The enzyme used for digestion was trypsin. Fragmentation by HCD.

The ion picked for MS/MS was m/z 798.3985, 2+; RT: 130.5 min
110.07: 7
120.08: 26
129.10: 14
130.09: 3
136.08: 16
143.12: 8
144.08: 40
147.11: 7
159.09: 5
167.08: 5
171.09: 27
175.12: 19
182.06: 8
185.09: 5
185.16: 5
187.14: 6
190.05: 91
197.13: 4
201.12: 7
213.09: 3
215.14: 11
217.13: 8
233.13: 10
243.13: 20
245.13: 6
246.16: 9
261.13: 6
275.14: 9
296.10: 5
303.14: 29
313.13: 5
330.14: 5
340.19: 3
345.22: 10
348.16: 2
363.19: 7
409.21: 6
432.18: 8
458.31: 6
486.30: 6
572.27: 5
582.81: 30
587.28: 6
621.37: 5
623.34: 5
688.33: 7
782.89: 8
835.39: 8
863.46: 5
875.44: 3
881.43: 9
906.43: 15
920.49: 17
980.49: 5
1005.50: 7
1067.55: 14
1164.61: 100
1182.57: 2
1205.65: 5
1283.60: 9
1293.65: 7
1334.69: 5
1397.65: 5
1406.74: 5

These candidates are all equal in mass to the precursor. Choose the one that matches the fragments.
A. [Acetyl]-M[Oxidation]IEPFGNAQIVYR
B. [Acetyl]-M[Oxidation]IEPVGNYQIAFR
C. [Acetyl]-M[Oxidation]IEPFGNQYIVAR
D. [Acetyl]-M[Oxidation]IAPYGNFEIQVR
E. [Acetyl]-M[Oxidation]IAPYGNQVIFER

C.

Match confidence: firm
Fragment matches: [(175.12, "y(1)+"), (246.16, "y(2)+"), (345.22, "y(3)+"), (458.31, "y(4)+"), (621.37, "y(5)+"), (920.49, "y(8)+"), (1164.61, "y(10)+"), (582.81, "y(10)++"), (1293.65, "y(11)+"), (1406.74, "y(12)+"), (190.05, "b(1)+"), (303.14, "b(2)+"), (432.18, "b(3)+"), (275.14, "a(2)+"), (215.14, "internal IE-CO"), (217.13, "internal PF-CO"), (243.13, "internal IE"), (245.13, "internal PF"), (340.19, "internal IEP"), (120.08, "imm F"), (136.08, "imm Y")]